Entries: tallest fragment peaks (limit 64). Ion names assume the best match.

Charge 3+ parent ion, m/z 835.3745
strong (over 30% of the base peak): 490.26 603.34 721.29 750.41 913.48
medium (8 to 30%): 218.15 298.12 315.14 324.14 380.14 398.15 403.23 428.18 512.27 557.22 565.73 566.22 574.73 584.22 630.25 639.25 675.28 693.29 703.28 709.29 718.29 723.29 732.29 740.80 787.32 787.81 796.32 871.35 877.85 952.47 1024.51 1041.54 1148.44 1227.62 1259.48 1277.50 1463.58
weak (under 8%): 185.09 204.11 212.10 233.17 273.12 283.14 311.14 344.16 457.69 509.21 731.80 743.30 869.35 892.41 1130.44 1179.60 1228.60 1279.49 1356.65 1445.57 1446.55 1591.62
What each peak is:
  218.15 y2 +AK
  403.23 y4 +GQ
  490.26 y5 +S
  603.34 y6 +I
  750.41 y7 +F
  913.48 y8 +Y
  1041.54 y9 +Q
  1227.62 y10 +W
  1356.65 y11 +E
  892.41 y15(2+)
  398.15 b3 +EMH
  584.22 b4 +W
  721.29 b5 +H
  574.73 b9(2+)
  1277.50 b10 +E
  639.25 b10(2+)
  1463.58 b11 +W
  732.29 b11(2+)
  796.32 b12(2+) +Q
  877.85 b13(2+) +Y
  1024.51 y9-NH3
  512.27 y9-H2O(2+)
  380.14 b3-H2O
  566.22 b4-H2O
  703.28 b5-H2O
  457.69 b7-H2O(2+)
  1130.44 b9-H2O
  565.73 b9-H2O(2+)
  1259.48 b10-H2O
  630.25 b10-H2O(2+)
  1445.57 b11-H2O
  1446.55 b11-NH3
  723.29 b11-H2O(2+)
  787.32 b12-H2O(2+)
  787.81 b12-NH3(2+)
  693.29 a5
  212.10 internal PN
  273.12 internal SGQ
  283.14 internal YF-CO
  311.14 internal YF
  315.14 internal WQ
  324.14 internal HW
  344.16 internal SGQA
  428.18 internal PNTD
  557.22 internal PNTDE
  743.30 internal PNTDEW
Ranked matches:
- EMHWHPNTDEWQYFISGQAK (99%)
PTMs: none | Mass error: +0.1 ppm | Intensity explained: 87% | Backbone bonds with an ion: 12 of 19 | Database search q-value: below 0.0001 | Observed mass: 2503.102 Da

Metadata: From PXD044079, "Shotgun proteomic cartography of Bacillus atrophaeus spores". The sample derives from Bacillus atrophaeus ATCC 9372. Experimental condition: strain: ATCC 9372; material: spores; extract: SDS-PAGE single band, trypsin digest. The enzyme used for digestion was trypsin. MS instrument: Q Exactive HF.